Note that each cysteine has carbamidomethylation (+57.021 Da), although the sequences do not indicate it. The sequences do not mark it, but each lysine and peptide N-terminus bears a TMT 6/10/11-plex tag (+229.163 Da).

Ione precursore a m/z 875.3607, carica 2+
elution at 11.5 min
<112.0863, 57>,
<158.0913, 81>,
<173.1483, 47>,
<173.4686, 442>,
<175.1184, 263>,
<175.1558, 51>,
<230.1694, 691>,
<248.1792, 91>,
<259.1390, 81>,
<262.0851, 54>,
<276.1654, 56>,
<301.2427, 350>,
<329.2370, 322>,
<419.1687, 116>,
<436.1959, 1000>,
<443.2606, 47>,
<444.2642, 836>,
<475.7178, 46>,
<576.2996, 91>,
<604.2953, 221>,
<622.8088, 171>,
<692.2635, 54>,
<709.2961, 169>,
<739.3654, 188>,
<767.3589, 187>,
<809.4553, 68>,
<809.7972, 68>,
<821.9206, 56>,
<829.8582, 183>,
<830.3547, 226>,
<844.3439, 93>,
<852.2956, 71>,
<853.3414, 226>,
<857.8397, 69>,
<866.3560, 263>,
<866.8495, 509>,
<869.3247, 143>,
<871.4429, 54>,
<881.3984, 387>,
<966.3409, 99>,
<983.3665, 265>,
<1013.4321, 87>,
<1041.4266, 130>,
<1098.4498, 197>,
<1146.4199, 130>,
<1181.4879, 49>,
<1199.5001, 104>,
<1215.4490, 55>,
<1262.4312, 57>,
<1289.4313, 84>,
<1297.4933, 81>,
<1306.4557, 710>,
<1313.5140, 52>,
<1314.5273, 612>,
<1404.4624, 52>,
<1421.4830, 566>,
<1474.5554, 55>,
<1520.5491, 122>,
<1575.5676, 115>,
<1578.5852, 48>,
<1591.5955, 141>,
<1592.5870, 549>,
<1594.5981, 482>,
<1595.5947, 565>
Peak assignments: 175.12: y1+ +R; 276.17: y2+ +T; 436.20: y3+ +C; 709.30: y6+ +GTD; 869.32: y7+ +C; 983.37: y8+ +N; 1146.42: y9+ +Y; 1306.46: y10+ +C; 1421.48: y11+ +N(+0.98); 329.24: b1+ +V; 444.26: b2+ +N(+0.98); 604.30: b3+ +C; 767.36: b4+ +Y; 881.40: b5+ +N; 1041.43: b6+ +C; 1098.45: b7+ +G; 1199.50: b8+ +T; 1314.53: b9+ +D; 1474.56: b10+ +C; 158.09: y1-NH3+; 259.14: y2-NH3+; 419.17: y3-NH3+; 692.26: y6-NH3+; 852.30: y7-NH3+; 966.34: y8-NH3+; 1289.43: y10-NH3+; 1404.46: y11-NH3+; 1181.49: b8-H2O+; 1297.49: b9-NH3+; 301.24: a1+; 576.30: a3+; 739.37: a4+; 1013.43: a6+; 866.36: p-H2O++; 866.85: p-NH3++; 262.09: internal-CT; 112.09: imm(R-NH3); 230.17: intact tag
Sequences that fit:
- VN(+0.98)CYNCGTDCTR: 99%
Modifications: deamidation on N2; Formula: C65[13C]4H109N20[15N]O26S3; Theoretical neutral mass: 1748.7119 Da; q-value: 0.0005; Precursor neutral mass: 1748.707 Da; Stretches of unproven order: none

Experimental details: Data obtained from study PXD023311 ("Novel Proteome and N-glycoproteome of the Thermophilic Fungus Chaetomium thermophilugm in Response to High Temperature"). Material from Thermochaetoides thermophila was analysed. Experimental condition: strain: CGMCC 3.17990; material: mycelium; medium: CCM medium; time: 3 days growth; temperature: 30, 50 and 55 °C mixed in one TMT set; fraction: 6. Cleavage enzyme: trypsin. Recorded with HCD fragmentation (instrument: Q Exactive Plus).